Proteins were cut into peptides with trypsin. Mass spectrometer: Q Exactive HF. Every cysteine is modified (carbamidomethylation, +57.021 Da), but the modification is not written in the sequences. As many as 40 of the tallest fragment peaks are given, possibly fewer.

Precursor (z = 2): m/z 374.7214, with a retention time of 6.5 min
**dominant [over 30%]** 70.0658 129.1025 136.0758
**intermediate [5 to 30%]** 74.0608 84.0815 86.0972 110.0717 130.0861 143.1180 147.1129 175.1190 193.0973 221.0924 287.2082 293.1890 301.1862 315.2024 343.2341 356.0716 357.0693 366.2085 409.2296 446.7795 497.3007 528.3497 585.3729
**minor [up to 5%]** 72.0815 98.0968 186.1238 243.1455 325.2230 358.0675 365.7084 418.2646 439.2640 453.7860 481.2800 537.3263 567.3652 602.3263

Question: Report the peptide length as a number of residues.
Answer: It contains 7 residues.

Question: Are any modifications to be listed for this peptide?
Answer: None to report.

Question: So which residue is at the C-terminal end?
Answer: The residue is lysine (K).

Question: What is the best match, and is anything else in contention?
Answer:
#1 YGGKPVK (95%)

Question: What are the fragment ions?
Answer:
mz,ion
70.0658,imm(P)
72.0815,imm(V)
84.0815,imm(K-NH3)
129.1025,y1-H2O
130.0861,y1-NH3
136.0758,imm(Y)
147.1129,y1
186.1238,GK internal
193.0973,a2
221.0924,b2
243.1455,GGK internal
293.1890,y6(2+)
325.2230,y3-H2O
343.2341,y3
366.2085,p-NH3(2+)
528.3497,y5
585.3729,y6
602.3263,b6

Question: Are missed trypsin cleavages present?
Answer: The peptide contains none.

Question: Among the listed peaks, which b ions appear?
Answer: b2 and b6.

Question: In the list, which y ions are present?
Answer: y1, y3, y5 and y6.